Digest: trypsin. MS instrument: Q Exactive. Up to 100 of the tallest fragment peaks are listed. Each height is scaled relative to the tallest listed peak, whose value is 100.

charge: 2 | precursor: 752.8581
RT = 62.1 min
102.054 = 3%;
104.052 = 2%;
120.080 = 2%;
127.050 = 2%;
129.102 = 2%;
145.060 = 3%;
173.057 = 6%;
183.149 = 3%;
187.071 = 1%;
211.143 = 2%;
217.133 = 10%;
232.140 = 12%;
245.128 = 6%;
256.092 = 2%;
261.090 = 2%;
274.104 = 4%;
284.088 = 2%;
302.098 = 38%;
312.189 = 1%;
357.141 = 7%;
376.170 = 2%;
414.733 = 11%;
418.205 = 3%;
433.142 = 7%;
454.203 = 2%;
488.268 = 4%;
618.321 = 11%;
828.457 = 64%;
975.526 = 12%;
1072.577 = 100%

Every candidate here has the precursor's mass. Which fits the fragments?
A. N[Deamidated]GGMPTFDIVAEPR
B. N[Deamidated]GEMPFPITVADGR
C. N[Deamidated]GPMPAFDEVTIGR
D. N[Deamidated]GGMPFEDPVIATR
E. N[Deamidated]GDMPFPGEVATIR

Pick B, N[Deamidated]GEMPFPITVADGR.

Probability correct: 0.98
Ion assignments:
232.14 → y2
418.21 → y4
618.32 → y6
828.46 → y8
414.73 → y8++
975.53 → y9
488.27 → y9++
1072.58 → y10
173.06 → b2
302.10 → b3
433.14 → b4
284.09 → b3-H2O
145.06 → a2
274.10 → a3
183.15 → int PI-CO
187.07 → int GE
211.14 → int PI
217.13 → int PF-CO
245.13 → int PF
261.09 → int EM
376.17 → int MPF
102.05 → Imm-E
104.05 → Imm-M
120.08 → Imm-F